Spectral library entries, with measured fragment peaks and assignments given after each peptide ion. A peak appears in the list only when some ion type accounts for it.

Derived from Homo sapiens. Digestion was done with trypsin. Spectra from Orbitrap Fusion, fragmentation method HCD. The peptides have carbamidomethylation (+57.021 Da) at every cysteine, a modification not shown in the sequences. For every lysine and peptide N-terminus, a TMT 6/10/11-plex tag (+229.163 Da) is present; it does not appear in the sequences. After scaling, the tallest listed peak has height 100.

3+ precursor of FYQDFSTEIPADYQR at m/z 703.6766
120.080 <100%> imm. F
136.075 <22%> imm. Y
141.102 <10%> int PA-CO
158.092 <7%> y_1-NH3
169.097 <7%> int PA
175.119 <31%> y_1
203.102 <5%> int TE-CO
213.087 <6%> int TE-H2O
230.170 <54%> cleaved tag
231.098 <7%> int TE
235.107 <7%> int FS
284.123 <17%> int PAD
286.150 <6%> y_2-NH3
292.129 <5%> int YQ
349.242 <5%> a_1
375.182 <8%> y_6^2+
377.235 <19%> b_1
447.186 <5%> int PADY
466.239 <36%> y_3
540.300 <26%> b_2
581.266 <11%> y_4
652.301 <17%> y_5
668.357 <18%> b_3
732.328 <7%> y_6-NH3
749.356 <93%> y_6
783.385 <95%> b_4
862.442 <12%> y_7
902.459 <5%> a_5
930.452 <18%> b_5
991.479 <5%> y_8
999.481 <10%> b_6-H2O
1017.497 <9%> b_6
1100.523 <10%> b_7-H2O
1118.524 <5%> b_7
1247.577 <9%> b_8
How sure: very high

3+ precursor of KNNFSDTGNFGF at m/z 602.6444
120.080 <100%> imm. F
166.086 <23%> y_1
205.096 <2%> y_2-H2O
223.107 <10%> y_2
230.169 <22%> cleaved tag
408.259 <7%> b_3^2+
481.794 <6%> b_4^2+
525.310 <4%> b_5^2+
582.822 <30%> b_6^2+
633.345 <7%> b_7^2+
652.856 <2%> b_8-H2O^2+
661.857 <14%> b_8^2+
710.366 <3%> b_9-NH3^2+
718.877 <15%> b_9^2+
1049.611 <2%> b_5
1050.619 <2%> b_5 13C
How sure: very high

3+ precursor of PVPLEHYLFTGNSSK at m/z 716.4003
120.081 <25%> imm. F
136.075 <35%> imm. Y
169.134 <15%> int VP-CO
197.128 <6%> int VP
230.170 <81%> cleaved tag
267.110 <6%> int EH
376.276 <63%> y_1
398.294 <8%> a_2
426.291 <32%> b_2
451.768 <87%> b_6^2+
463.308 <11%> y_2
533.299 <22%> b_7^2+
550.338 <11%> y_3
589.841 <8%> b_8^2+
636.429 <19%> b_4
664.387 <10%> y_4
721.403 <25%> y_5
765.471 <100%> b_5
822.451 <29%> y_6
902.532 <12%> b_6
969.519 <28%> y_7
1082.598 <13%> y_8
How sure: very high

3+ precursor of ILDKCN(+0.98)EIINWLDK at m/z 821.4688
230.170 <100%> cleaved tag
315.259 <14%> a_1
343.253 <21%> b_1
376.275 <62%> y_1
456.337 <6%> b_2
491.302 <21%> y_2
571.363 <24%> b_3
602.344 <67%> b_6^2+
604.386 <23%> y_3
666.867 <25%> b_7^2+
723.409 <11%> b_8^2+
779.954 <7%> b_9^2+
790.474 <14%> y_4
836.972 <11%> b_10^2+
904.497 <21%> y_5
1017.594 <5%> y_6
1203.675 <6%> b_6
1259.702 <20%> y_8
1332.713 <6%> b_7
How sure: very high